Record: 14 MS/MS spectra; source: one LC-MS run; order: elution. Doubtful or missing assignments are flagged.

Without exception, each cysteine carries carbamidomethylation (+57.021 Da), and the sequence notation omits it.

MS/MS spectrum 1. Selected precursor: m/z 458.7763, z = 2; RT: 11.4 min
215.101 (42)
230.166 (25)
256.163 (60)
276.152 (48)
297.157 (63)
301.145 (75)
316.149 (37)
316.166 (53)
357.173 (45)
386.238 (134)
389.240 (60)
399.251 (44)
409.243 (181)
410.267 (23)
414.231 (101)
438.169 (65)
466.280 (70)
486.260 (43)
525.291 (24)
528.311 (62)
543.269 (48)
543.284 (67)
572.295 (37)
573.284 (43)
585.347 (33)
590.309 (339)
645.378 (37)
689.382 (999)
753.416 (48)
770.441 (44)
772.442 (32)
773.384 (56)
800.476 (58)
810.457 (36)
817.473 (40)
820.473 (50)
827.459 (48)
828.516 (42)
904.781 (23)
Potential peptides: {"VKVSNLEK": 0.95}
Identified fragments:
215.101 (42) none
230.166 (25) none
256.163 (60) none
276.152 (48) y2
297.157 (63) none
301.145 (75) none
316.149 (37) none
316.166 (53) none
357.173 (45) internal NLE
386.238 (134) none
389.240 (60) y3
399.251 (44) none
409.243 (181) y7^2+
410.267 (23) none
414.231 (101) internal VSNL
438.169 (65) none
466.280 (70) none
486.260 (43) y4-NH3
525.291 (24) none
528.311 (62) b5
543.269 (48) none
543.284 (67) none
572.295 (37) y5-H2O
573.284 (43) y5-NH3
585.347 (33) none
590.309 (339) y5
645.378 (37) none
689.382 (999) y6
753.416 (48) b7-NH3
770.441 (44) b7
772.442 (32) none
773.384 (56) none
800.476 (58) none
810.457 (36) none
817.473 (40) y7
820.473 (50) none
827.459 (48) none
828.516 (42) none
904.781 (23) none

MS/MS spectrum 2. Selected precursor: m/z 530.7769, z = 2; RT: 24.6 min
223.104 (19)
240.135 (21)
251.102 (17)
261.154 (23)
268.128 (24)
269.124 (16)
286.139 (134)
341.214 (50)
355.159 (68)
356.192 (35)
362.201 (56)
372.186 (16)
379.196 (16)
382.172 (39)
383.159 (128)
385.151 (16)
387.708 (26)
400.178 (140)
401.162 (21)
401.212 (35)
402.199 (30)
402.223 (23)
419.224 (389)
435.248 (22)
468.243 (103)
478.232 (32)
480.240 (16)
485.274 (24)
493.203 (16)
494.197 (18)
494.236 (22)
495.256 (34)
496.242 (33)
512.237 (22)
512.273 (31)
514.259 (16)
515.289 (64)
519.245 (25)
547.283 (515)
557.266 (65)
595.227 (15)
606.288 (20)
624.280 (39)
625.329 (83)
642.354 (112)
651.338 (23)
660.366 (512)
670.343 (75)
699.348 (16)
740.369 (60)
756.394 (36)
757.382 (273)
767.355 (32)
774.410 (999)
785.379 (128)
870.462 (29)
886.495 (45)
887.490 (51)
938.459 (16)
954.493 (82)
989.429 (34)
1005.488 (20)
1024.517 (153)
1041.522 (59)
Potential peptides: no peptide assigned
Several fragments fit a peptide of similar m/z: DGLNLQGTNK, 2+, precursor 530.27. Ions: y2 261.154, b3 286.139, y3 362.201, y4 419.224, y5 547.283, y6 660.366, y7 774.410, y8 887.490

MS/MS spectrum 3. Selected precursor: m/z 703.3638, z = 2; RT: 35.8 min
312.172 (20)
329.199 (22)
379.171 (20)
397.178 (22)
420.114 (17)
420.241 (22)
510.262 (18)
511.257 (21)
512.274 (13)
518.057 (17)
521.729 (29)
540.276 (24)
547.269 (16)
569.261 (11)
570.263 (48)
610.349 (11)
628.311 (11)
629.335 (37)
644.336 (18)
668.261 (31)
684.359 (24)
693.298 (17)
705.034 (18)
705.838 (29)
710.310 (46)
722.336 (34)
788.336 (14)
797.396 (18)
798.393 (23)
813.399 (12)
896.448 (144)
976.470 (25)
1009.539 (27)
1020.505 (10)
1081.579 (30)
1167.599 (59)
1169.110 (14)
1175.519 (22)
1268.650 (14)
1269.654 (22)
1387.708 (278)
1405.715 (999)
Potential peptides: {"HKMIFDVTATDK": 0.40}
Identified fragments:
312.172 (20) none
329.199 (22) none
379.171 (20) none
397.178 (22) none
420.114 (17) none
420.241 (22) none
510.262 (18) none
511.257 (21) none
512.274 (13) none
518.057 (17) none
521.729 (29) none
540.276 (24) none
547.269 (16) none
569.261 (11) none
570.263 (48) none
610.349 (11) none
628.311 (11) none
629.335 (37) none
644.336 (18) none
668.261 (31) none
684.359 (24) none
693.298 (17) none
705.034 (18) none
705.838 (29) none
710.310 (46) none
722.336 (34) none
788.336 (14) none
797.396 (18) none
798.393 (23) none
813.399 (12) none
896.448 (144) y8
976.470 (25) none
1009.539 (27) y9
1020.505 (10) none
1081.579 (30) none
1167.599 (59) none
1169.110 (14) none
1175.519 (22) none
1268.650 (14) y11
1269.654 (22) y11 isotope
1387.708 (278) none
1405.715 (999) prec

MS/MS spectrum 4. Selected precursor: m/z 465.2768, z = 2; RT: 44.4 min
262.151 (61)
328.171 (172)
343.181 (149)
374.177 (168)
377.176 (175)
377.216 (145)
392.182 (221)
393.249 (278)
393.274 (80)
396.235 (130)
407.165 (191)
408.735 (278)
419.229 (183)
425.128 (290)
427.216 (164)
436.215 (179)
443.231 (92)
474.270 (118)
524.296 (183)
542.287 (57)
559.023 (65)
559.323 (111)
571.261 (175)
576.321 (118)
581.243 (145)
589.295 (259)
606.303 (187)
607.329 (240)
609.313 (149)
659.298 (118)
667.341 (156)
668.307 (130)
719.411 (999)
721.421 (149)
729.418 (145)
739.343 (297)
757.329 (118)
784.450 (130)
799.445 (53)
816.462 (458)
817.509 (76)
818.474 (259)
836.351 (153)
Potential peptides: not identified

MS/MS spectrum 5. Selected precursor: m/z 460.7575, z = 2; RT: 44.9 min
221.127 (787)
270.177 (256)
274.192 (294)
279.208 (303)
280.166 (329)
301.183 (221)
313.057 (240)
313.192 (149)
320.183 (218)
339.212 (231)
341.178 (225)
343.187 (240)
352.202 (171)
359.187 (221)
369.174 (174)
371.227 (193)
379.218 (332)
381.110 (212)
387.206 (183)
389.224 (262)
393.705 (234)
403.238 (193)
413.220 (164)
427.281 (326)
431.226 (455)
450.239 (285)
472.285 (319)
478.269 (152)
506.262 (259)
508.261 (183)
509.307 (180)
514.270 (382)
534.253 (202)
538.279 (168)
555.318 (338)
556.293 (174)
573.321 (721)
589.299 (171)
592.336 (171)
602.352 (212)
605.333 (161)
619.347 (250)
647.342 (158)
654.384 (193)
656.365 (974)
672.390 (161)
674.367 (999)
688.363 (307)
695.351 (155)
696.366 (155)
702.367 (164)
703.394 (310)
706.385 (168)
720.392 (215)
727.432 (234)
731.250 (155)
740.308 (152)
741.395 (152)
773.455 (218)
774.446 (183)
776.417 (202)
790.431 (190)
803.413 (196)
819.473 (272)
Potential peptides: no peptide assigned

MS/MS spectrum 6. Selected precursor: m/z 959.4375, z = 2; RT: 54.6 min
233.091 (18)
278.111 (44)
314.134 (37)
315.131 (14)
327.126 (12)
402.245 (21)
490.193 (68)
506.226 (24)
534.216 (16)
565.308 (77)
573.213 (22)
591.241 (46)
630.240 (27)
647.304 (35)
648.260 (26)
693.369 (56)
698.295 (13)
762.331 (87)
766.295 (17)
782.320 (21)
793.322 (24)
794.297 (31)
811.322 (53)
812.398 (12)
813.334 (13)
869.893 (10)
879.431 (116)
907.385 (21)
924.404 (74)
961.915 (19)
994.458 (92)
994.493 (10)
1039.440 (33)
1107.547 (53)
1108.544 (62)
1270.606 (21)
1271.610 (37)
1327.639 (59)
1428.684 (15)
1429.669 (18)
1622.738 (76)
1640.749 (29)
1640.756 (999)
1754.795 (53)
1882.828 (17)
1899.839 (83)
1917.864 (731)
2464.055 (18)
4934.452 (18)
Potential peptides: unknown
Several fragments fit a peptide of similar m/z: YNPDTGYLNGEQYNIR, 2+, precursor 958.94. Ions: y3 402.245, b4 490.193, y4 565.308, b5 591.241, b6 648.260, y5 693.369, b7 811.322, y7 879.431, b8 924.404

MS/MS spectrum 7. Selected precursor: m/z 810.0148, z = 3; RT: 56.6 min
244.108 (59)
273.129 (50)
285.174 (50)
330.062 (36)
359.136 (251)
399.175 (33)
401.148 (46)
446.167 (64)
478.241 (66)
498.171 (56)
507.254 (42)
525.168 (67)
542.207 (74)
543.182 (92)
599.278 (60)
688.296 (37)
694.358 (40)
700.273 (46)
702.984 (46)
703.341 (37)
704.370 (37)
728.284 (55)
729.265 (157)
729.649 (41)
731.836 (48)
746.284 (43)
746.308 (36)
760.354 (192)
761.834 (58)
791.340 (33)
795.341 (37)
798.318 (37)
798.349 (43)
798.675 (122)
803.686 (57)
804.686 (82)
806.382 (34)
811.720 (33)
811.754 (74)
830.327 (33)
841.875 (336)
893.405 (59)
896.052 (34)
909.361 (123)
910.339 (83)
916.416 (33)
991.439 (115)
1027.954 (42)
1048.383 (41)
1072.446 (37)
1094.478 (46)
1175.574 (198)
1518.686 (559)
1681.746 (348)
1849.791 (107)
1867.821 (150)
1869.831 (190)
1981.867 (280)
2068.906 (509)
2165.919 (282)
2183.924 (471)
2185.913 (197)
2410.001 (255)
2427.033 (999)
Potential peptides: unknown
Several fragments fit a peptide of similar m/z: GWDSNWYGGNDYGDKLAEDHK, 3+, precursor 809.68. Ions: b2 244.108, b3 359.136, b4 446.167, y5 599.278, b6 746.284, y10 1175.574, y14 1518.686, y15 1681.746, y16 1867.821, y17 1981.867, y18 2068.906, y19 2183.924

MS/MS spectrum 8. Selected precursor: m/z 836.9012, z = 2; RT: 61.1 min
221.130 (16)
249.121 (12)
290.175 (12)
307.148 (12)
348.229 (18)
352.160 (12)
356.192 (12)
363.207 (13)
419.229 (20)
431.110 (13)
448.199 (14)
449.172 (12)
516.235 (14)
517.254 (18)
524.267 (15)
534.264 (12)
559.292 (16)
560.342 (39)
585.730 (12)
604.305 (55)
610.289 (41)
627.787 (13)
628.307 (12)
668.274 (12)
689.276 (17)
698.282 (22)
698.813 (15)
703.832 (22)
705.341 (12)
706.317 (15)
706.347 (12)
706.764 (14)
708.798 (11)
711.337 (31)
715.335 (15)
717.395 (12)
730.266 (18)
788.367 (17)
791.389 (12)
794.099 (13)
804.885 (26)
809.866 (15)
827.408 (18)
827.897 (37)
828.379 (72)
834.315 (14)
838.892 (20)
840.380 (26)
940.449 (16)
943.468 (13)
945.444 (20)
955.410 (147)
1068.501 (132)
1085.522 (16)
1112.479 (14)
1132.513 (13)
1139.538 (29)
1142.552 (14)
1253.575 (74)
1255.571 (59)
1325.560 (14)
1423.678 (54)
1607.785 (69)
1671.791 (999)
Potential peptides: none found
Several fragments fit a peptide of similar m/z: TFGINALDETSGYQR, 2+, precursor 836.40. Ions: b4 419.229, b6 604.305, b7 717.395, y7 840.380, y8 955.410, y9 1068.501, y10 1139.538, y11 1253.575, y13 1423.678

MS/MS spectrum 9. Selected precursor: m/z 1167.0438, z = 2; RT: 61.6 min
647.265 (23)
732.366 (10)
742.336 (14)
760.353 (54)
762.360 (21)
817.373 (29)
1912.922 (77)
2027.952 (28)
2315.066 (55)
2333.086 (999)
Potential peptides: unidentified

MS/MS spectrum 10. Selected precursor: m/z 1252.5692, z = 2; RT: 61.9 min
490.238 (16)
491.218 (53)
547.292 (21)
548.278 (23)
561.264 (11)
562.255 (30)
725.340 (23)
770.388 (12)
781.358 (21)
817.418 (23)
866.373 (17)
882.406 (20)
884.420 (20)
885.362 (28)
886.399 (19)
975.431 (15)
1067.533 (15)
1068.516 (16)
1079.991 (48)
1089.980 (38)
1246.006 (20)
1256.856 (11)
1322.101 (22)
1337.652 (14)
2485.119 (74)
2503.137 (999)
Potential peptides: no confident match

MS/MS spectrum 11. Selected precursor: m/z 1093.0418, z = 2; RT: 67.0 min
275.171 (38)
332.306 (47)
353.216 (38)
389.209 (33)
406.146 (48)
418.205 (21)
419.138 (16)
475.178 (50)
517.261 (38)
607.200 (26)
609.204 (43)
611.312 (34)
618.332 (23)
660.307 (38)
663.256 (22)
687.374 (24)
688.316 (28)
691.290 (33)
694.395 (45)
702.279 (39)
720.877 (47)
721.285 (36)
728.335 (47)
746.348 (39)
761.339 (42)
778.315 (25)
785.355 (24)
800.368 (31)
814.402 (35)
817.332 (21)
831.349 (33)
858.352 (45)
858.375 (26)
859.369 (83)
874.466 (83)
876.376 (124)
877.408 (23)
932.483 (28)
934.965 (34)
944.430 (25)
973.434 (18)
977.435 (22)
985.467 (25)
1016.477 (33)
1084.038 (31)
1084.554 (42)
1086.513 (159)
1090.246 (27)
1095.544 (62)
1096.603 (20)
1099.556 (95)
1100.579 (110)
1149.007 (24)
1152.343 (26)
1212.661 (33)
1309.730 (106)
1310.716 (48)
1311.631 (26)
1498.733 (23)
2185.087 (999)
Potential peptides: no confident match
Several fragments fit a peptide of similar m/z: GVITDSDGMPLPGASVAVQGGQK, 2+, precursor 1092.55. Ions: y2 275.171, y7 687.374, b7 688.316, b9 876.376, b10 973.434, b11 1086.513, b14 1311.631

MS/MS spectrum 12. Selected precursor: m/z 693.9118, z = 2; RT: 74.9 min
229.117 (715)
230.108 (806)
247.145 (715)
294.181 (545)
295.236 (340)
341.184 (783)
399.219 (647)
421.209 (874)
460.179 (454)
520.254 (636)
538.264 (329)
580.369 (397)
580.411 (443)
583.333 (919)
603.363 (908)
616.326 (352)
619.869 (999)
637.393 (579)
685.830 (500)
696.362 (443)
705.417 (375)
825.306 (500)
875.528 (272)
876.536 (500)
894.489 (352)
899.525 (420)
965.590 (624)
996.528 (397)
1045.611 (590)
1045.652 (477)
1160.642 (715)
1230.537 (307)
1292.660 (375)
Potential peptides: none found

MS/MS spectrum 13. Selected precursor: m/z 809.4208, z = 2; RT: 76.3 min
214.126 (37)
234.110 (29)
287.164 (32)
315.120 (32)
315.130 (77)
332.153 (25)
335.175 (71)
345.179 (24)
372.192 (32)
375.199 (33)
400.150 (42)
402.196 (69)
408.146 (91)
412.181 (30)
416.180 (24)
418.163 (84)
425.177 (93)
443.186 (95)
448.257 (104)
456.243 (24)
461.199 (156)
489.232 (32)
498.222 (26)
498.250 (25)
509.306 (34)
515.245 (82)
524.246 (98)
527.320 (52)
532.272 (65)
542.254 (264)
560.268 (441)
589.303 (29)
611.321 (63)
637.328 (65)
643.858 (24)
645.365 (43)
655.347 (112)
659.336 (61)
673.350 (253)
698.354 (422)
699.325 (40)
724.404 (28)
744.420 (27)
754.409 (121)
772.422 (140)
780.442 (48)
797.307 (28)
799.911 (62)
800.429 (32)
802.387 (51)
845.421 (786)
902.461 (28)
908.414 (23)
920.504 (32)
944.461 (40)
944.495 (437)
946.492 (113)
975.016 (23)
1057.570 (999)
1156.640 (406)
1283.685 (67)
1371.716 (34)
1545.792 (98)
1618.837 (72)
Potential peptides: no reliable match
Several fragments fit a peptide of similar m/z: ASSSQVLVFSYIGMK, 2+, precursor 808.92. Ions: y3 335.175, y4 448.257, b5 461.199, b6 560.268, y5 611.321, b7 673.350, y6 698.354, b8 772.422, y7 845.421, y8 944.495, y9 1057.570, y10 1156.640, y14 1545.792

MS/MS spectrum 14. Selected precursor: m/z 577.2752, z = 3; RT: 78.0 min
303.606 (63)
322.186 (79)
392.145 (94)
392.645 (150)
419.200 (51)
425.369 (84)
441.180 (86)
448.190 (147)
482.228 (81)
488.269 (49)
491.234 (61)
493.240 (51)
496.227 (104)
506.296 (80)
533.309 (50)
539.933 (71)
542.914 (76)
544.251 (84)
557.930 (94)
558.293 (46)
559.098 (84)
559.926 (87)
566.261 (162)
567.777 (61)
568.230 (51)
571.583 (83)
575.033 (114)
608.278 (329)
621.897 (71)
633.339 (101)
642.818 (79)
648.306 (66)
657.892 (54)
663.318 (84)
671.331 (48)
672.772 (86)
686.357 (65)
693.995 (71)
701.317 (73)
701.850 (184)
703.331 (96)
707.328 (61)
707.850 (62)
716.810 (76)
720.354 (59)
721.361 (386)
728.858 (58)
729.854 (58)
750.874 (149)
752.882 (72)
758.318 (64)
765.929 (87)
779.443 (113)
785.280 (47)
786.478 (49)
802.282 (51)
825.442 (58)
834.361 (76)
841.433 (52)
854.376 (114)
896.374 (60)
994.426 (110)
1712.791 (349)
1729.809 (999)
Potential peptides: no confident match

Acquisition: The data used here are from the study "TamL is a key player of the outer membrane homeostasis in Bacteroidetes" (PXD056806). The sample was sourced from Flavobacterium johnsoniae. Experimental condition: medium: CYE medium. Digestion enzyme: trypsin. Recorded on timsTOF Pro.